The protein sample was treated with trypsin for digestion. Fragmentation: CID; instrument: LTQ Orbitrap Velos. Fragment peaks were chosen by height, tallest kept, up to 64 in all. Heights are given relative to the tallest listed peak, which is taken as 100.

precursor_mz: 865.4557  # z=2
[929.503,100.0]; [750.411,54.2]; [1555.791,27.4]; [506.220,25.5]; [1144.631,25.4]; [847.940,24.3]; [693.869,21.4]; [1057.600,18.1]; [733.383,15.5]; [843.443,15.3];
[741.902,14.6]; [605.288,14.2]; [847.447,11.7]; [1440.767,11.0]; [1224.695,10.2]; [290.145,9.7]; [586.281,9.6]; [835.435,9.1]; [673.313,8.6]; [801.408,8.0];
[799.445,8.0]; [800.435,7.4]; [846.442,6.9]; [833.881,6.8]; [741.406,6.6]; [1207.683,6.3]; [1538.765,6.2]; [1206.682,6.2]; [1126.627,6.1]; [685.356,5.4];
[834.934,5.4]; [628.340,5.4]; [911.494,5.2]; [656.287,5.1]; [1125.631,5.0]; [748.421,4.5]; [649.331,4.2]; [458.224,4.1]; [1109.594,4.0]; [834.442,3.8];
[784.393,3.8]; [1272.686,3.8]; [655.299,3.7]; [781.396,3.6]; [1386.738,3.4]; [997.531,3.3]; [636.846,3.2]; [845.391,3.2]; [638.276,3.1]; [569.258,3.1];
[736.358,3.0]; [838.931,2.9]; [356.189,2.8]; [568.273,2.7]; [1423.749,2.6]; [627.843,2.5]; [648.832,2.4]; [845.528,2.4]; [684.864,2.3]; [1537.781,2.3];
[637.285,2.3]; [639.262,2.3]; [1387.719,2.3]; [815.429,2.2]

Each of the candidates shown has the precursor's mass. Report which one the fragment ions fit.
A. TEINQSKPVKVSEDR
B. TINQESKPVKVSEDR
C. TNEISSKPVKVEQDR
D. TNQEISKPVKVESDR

Choice A (TEINQSKPVKVSEDR).

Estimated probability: 0.99
Fragment ions: [(290.145, "y2+"), (356.189, "internal-INQ"), (458.224, "b4+"), (506.220, "y4+"), (568.273, "b5-H2O+"), (569.258, "b5-NH3+"), (586.281, "b5+"), (605.288, "y5+"), (627.843, "y11-H2O++"), (628.340, "y11-NH3++"), (636.846, "y11++"), (655.299, "b6-H2O+"), (656.287, "b6-NH3+"), (673.313, "b6+"), (684.864, "y12-H2O++"), (685.356, "y12-NH3++"), (693.869, "y12++"), (733.383, "y6+"), (741.406, "y13-H2O++"), (741.902, "y13-NH3++"), (750.411, "y13++"), (801.408, "b7+"), (815.429, "y7-NH3+"), (911.494, "y8-H2O+"), (929.503, "y8+"), (997.531, "b9+"), (1057.600, "y9+"), (1125.631, "b10+"), (1126.627, "y10-H2O+"), (1144.631, "y10+"), (1206.682, "b11-H2O+"), (1207.683, "b11-H2O+ 13C"), (1224.695, "b11+"), (1272.686, "y11+"), (1386.738, "y12+"), (1423.749, "b13-NH3+"), (1440.767, "b13+"), (1537.781, "b14-H2O+"), (1538.765, "b14-NH3+"), (1555.791, "b14+")]